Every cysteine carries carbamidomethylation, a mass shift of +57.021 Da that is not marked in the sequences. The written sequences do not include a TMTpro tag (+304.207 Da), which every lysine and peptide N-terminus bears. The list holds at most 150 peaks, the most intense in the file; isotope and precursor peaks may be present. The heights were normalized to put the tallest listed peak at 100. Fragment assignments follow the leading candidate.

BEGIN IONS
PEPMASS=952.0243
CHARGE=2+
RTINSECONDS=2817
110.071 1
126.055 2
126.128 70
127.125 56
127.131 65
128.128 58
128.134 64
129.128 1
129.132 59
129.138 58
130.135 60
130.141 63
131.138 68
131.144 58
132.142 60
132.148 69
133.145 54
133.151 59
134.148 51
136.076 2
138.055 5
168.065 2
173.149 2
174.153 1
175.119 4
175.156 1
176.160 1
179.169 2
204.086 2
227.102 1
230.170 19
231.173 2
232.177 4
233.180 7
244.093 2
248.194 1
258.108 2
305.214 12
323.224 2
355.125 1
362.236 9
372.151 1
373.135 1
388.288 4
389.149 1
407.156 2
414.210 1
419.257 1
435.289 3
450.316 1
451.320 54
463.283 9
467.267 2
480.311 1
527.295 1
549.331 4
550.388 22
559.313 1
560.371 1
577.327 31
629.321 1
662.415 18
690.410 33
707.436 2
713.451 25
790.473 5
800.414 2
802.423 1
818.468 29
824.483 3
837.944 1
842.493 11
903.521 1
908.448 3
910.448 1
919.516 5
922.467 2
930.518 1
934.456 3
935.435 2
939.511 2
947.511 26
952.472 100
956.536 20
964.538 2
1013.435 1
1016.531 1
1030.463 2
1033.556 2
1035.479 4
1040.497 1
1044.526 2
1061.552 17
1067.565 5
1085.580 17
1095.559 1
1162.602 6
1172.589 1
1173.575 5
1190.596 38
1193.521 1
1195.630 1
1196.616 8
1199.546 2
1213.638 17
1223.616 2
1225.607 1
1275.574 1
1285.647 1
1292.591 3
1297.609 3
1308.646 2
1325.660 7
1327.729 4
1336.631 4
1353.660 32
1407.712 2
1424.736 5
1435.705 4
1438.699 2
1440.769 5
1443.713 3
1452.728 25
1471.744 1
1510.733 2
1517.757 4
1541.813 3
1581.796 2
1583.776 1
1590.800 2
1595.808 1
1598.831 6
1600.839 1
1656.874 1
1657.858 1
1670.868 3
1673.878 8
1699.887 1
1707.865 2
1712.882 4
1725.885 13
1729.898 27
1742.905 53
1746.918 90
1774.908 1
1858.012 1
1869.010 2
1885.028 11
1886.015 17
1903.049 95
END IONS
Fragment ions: 451.320 [y(1) +K] | 550.388 [y(2) +V] | 713.451 [y(3) +Y] | 842.493 [y(4) +E] | 956.536 [y(5) +N] | 1085.580 [y(6) +E] | 1213.638 [y(7) +Q] | 1440.769 [y(9) +NI] | 1541.813 [y(10) +T] | 362.236 [b(1) +G] | 463.283 [b(2) +T] | 577.327 [b(3) +N] | 690.410 [b(4) +I] | 818.468 [b(5) +Q] | 947.511 [b(6) +E] | 1061.552 [b(7) +N] | 1190.596 [b(8) +E] | 1353.660 [b(9) +Y] | 1452.728 [b(10) +V] | 824.483 [y(4)-H2O] | 939.511 [y(5)-NH3] | 1067.565 [y(6)-H2O] | 1195.630 [y(7)-H2O] | 1196.616 [y(7)-NH3] | 559.313 [b(3)-H2O] | 1044.526 [b(7)-NH3] | 1172.589 [b(8)-H2O] | 1173.575 [b(8)-NH3] | 1336.631 [b(9)-NH3] | 1435.705 [b(10)-NH3] | 435.289 [a(2)] | 549.331 [a(3)] | 662.415 [a(4)] | 790.473 [a(5)] | 919.516 [a(6)] | 1033.556 [a(7)] | 1162.602 [a(8)] | 1325.660 [a(9)] | 1424.736 [a(10)] | 1903.049 [prec] | 244.093 [int(EN)] | 258.108 [int(QE)] | 355.125 [int(ENE-H2O)] | 372.151 [int(QEN)] | 373.135 [int(ENE)] | 407.156 [int(NEY)] | 136.076 [imm. Y] | 305.214 [cleaved tag] | 126.128 [reporter ion] | 127.125 [reporter ion] | 127.131 [reporter ion] | 128.128 [reporter ion] | 128.134 [reporter ion] | 129.128 [reporter ion] | 129.132 [reporter ion] | 129.138 [reporter ion] | 130.135 [reporter ion] | 130.141 [reporter ion] | 131.138 [reporter ion] | 131.144 [reporter ion] | 132.142 [reporter ion] | 132.148 [reporter ion] | 133.145 [reporter ion] | 133.151 [reporter ion] | 134.148 [reporter ion]
Best match: GTNIQENEYVK
Estimated confidence: confident
Next best: nothing close
Elemental formula: C71[13C]14H137N17[15N]4O27; Calculated monoisotopic mass: 1902.0344 Da; Share of listed intensity explained: 77%; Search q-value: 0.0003; Protein: Protein pelota homolog (Pelo, Q5XIP1); Residues: 85-95; Observed mass: 1902.034 Da

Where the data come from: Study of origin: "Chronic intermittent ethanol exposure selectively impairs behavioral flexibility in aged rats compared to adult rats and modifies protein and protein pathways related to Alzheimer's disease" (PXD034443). Taxonomy: Rattus norvegicus. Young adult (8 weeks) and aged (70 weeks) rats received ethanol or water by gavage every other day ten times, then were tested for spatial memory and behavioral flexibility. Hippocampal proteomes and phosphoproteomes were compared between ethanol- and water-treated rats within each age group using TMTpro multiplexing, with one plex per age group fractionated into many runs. Sample details: material: hippocampus; time: young adult (8 weeks old at start); tmt mix: ethanol gavage and water gavage rats; fraction: 20. Peptides were produced with trypsin as the protease. Instrument of acquisition: Q Exactive HF.